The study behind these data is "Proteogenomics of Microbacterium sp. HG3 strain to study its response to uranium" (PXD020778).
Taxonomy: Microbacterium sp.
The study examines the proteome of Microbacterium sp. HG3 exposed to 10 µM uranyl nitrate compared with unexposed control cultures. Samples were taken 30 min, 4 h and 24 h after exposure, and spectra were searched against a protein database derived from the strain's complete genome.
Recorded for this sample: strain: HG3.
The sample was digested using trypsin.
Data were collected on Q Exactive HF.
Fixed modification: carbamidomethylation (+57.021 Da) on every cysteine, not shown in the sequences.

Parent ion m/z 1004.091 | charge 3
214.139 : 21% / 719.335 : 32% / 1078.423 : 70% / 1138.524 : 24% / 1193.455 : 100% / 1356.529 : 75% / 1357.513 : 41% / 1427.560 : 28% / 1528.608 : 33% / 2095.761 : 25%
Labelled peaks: 719.335 = y6 | 1078.423 = y9 | 1193.455 = y10 | 1356.529 = y11 | 1427.560 = y12 | 1528.608 = y13 | 1138.524 = b12
Peptide candidates:
#1 TDAGDRHGISGAQSETAYDEDDSEEAQR (confidence 0.90)
Modifications: none
Molecular formula: C118H180N38O55
Explained intensity: 81%
Bonds covered: 7 of 27
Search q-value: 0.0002
Neutral mass: 3009.251 Da
Residues the ladder does not order: T1-A12, Q13-E15, E20-D22, S23-R28